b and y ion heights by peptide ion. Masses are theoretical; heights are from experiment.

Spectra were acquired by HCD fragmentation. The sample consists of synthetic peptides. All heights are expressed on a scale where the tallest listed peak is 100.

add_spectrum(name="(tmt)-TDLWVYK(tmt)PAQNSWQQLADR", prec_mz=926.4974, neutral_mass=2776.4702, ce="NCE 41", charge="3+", mz=[175.1190, 290.1459, 331.2179, 361.1830, 446.2448, 474.2671, 559.3289, 602.3256, 682.9026, 730.3842, 745.4082, 766.9475, 830.9768, 844.4766, 885.9761, 887.9982, 916.4636, 931.5143, 967.5078, 1003.4955, 1007.5400, 1024.5540, 1088.5833, 1117.5385, 1245.5970, 1316.6342, 1364.7979, 1413.6870], I=[49, 5, 11, 6, 100, 7, 54, 5, 26, 6, 49, 3, 4, 30, 2, 6, 6, 4, 2, 7, 13, 7, 2, 7, 4, 4, 2, 34], ann=["y1", "y2", "b1", "y3", "b2", "y4", "b3", "y5", "b7(2+)", "y6", "b4", "b9(2+)", "b10(2+)", "b5", "y13(2+)", "b11(2+)", "y7", "b12(2+)", "y14(2+)", "y8", "b6", "b13(2+)", "b14(2+)", "y9", "y10", "y11", "b7", "y12"])

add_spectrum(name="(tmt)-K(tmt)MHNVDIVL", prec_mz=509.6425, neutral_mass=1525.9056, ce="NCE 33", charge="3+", mz=[132.1019, 231.1703, 428.2674, 485.2888, 534.8231, 592.3365, 648.8785, 698.4128], I=[5, 5, 4, 5, 4, 100, 32, 5], ann=["y1", "y2", "b3(2+)", "b4(2+)", "b5(2+)", "b6(2+)", "b7(2+)", "b8(2+)"])

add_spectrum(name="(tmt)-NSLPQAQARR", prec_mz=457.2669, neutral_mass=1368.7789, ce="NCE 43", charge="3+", mz=[175.1190, 201.6322, 265.6615, 301.1801, 331.2201, 344.2131, 402.2572, 413.7357, 431.2452, 470.2778, 513.7938, 530.3157, 544.3292, 598.3409, 601.3528, 729.4114, 769.4406, 826.4642], I=[44, 3, 2, 2, 2, 28, 4, 15, 100, 4, 2, 2, 52, 2, 6, 3, 3, 9], ann=["y1", "y3(2+)", "y4(2+)", "y5(2+)", "y2", "b1", "y3", "y7(2+)", "b2", "y8(2+)", "y9(2+)", "y4", "b3", "b9(2+)", "y5", "y6", "b5", "y7"])

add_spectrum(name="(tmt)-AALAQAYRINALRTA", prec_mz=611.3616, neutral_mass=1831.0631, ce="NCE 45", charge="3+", mz=[191.1026, 301.2073, 347.2037, 372.2444, 460.2878, 485.3285, 531.3250, 537.8165, 556.3656, 594.3585, 645.3679, 651.3800, 684.4242, 686.8986, 755.4613, 758.4519, 766.4388, 918.5247, 1347.7491], I=[13, 36, 8, 71, 10, 100, 12, 15, 58, 3, 22, 20, 32, 10, 20, 21, 4, 7, 4], ann=["y2", "b1", "y3", "b2", "y4", "b3", "y5", "b8(2+)", "b4", "b9(2+)", "y6", "b10(2+)", "b5", "b11(2+)", "b6", "y7", "y14(2+)", "b7", "y12"])

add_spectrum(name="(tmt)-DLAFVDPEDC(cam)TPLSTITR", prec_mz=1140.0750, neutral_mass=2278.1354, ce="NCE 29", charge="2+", mz=[175.1190, 276.1666, 345.1971, 458.2812, 490.2984, 529.3184, 577.3304, 676.3867, 775.4551, 787.4672, 888.5149, 890.4821, 1048.5455, 1116.5775, 1163.5725, 1231.6044, 1292.6151, 1389.6678, 1391.6350, 1492.6827, 1504.6948, 1603.7632, 1702.8196, 1750.8317, 1821.8688, 1934.9528], I=[3, 1, 13, 10, 2, 19, 2, 20, 19, 7, 2, 90, 20, 3, 5, 10, 2, 100, 2, 4, 15, 8, 1, 7, 4, 3], ann=["y1", "y2", "b1", "b2", "y4", "b3", "y5", "b4", "b5", "y7", "y8", "b6", "y9", "b8", "y10", "b9", "y11", "y12", "b10", "b11", "y13", "y14", "b13", "y15", "y16", "y17"])

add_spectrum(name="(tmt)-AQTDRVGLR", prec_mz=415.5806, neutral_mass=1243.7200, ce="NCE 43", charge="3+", mz=[175.1190, 288.2030, 300.7007, 301.2073, 345.2245, 401.2245, 408.7379, 429.2659, 444.2929, 450.7587, 472.7672, 479.2694, 530.3136, 645.3405], I=[100, 8, 34, 51, 53, 19, 3, 32, 39, 5, 6, 14, 9, 23], ann=["y1", "y2", "y5(2+)", "b1", "y3", "b5(2+)", "y7(2+)", "b2", "y4", "b6(2+)", "y8(2+)", "b7(2+)", "b3", "b4"])

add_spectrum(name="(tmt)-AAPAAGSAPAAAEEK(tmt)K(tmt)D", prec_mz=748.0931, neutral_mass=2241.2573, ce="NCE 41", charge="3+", mz=[134.0448, 301.2073, 372.2444, 489.3052, 491.3027, 540.3343, 611.3714, 624.8636, 668.3929, 708.9086, 744.4271, 755.4249, 826.4620, 936.0174, 1106.6458, 1177.6829, 1248.7200, 1416.8098], I=[13, 100, 95, 14, 14, 41, 13, 11, 20, 45, 20, 31, 29, 11, 11, 9, 13, 30], ann=["y1", "b1", "b2", "y4(2+)", "y2", "b4", "b5", "y7(2+)", "b6", "y9(2+)", "y10(2+)", "b7", "b8", "y15(2+)", "y5", "y6", "y7", "y9"])

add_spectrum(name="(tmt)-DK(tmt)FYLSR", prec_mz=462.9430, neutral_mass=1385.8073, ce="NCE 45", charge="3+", mz=[175.1190, 262.1510, 345.1971, 351.7312, 375.2350, 425.2654, 506.7970, 521.8160, 538.2984, 563.3391, 685.3668, 702.4550, 849.5234, 1012.5868], I=[100, 18, 47, 42, 15, 43, 17, 7, 18, 1, 13, 1, 2, 1], ann=["y1", "y2", "b1", "b2(2+)", "y3", "b3(2+)", "b4(2+)", "y6(2+)", "y4", "b5(2+)", "y5", "b2", "b3", "b4"])

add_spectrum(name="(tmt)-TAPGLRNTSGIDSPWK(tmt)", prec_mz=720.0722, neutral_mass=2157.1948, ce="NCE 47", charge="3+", mz=[331.2179, 376.2757, 402.2550, 413.2608, 470.2823, 499.3078, 556.3292, 562.3550, 564.3221, 592.8329, 649.3749, 659.4078, 669.4133, 706.8884, 746.4398, 750.4044, 825.5144, 861.4668, 939.5573, 1031.5723, 1184.6584, 1412.7695], I=[83, 100, 98, 11, 2, 5, 58, 34, 2, 11, 4, 34, 22, 21, 23, 3, 3, 8, 5, 2, 4, 8], ann=["b1", "y1", "b2", "b6(2+)", "b7(2+)", "b3", "b4", "y2", "b9(2+)", "b10(2+)", "b11(2+)", "y3", "b5", "b12(2+)", "y4", "b13(2+)", "b6", "y5", "b7", "y7", "b10", "b12"])

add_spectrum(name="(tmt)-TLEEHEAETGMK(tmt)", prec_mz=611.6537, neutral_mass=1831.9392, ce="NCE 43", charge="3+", mz=[331.2179, 376.2757, 420.2267, 444.3019, 484.7480, 507.3162, 520.2665, 564.3377, 573.3445, 584.7878, 665.3854, 702.3871, 794.4280, 839.4460, 865.4651, 968.4886, 994.5077], I=[21, 38, 77, 21, 36, 13, 10, 31, 60, 2, 24, 100, 9, 5, 11, 2, 3], ann=["b1", "y1", "b5(2+)", "b2", "b6(2+)", "y2", "b7(2+)", "y3", "b3", "b8(2+)", "y4", "b4", "y5", "b5", "y6", "b6", "y7"])

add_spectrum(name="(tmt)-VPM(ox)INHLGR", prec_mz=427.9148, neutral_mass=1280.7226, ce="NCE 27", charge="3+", mz=[175.1190, 232.1404, 241.6453, 298.6668, 329.2386, 345.2245, 355.2088, 426.2914, 428.7265, 469.2600, 477.2529, 482.2834, 525.8020, 554.3127, 573.3268, 596.3263, 686.4108, 709.4104, 800.4538], I=[12, 42, 55, 36, 87, 80, 12, 3, 5, 29, 32, 100, 5, 5, 65, 68, 14, 16, 13], ann=["y1", "y2", "y4(2+)", "y5(2+)", "b1", "y3", "y6(2+)", "b2", "y7(2+)", "b6(2+)", "y8(2+)", "y4", "b7(2+)", "b8(2+)", "b3", "y5", "b4", "y6", "b5"])

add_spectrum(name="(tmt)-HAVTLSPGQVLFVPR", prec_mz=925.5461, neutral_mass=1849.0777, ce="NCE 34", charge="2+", mz=[175.1190, 272.1717, 367.2291, 371.2401, 438.2662, 537.3347, 560.8193, 610.3535, 638.3823, 666.8955, 751.4664, 838.4984, 935.5512, 1012.5938, 1099.6259, 1212.7100, 1313.7576, 1412.8260, 1483.8632], I=[20, 30, 100, 10, 99, 75, 43, 42, 33, 14, 33, 48, 17, 67, 52, 33, 77, 55, 81], ann=["y1", "y2", "b1", "y3", "b2", "b3", "b9(2+)", "b10(2+)", "b4", "b11(2+)", "b5", "b6", "b7", "y9", "y10", "y11", "y12", "y13", "y14"])

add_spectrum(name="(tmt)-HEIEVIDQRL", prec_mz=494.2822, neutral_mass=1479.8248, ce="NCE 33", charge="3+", mz=[132.1019, 184.1182, 248.6395, 288.2030, 305.1815, 322.6899, 367.2291, 369.7028, 372.2242, 416.2616, 419.2370, 496.2717, 531.2885, 533.2925, 609.3558, 644.3726, 675.3724, 738.3984, 743.4410, 837.4668, 872.4836, 985.5677], I=[2, 3, 29, 3, 30, 5, 38, 83, 1, 100, 13, 100, 71, 3, 30, 66, 1, 62, 41, 17, 27, 2], ann=["y1", "b1(2+)", "b2(2+)", "y2", "b3(2+)", "y5(2+)", "b1", "b4(2+)", "y6(2+)", "y3", "b5(2+)", "b2", "y4", "b7(2+)", "b3", "y5", "b9(2+)", "b4", "y6", "b5", "y7", "y8"])

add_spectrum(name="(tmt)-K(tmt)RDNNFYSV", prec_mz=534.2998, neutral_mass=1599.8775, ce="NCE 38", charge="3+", mz=[118.0863, 205.1183, 368.1816, 372.2682, 429.7817, 486.8032, 543.8246, 617.3588, 698.8905, 742.4066], I=[27, 52, 1, 5, 18, 8, 90, 100, 48, 13], ann=["y1", "y2", "y3", "b2(2+)", "b3(2+)", "b4(2+)", "b5(2+)", "b6(2+)", "b7(2+)", "b8(2+)"])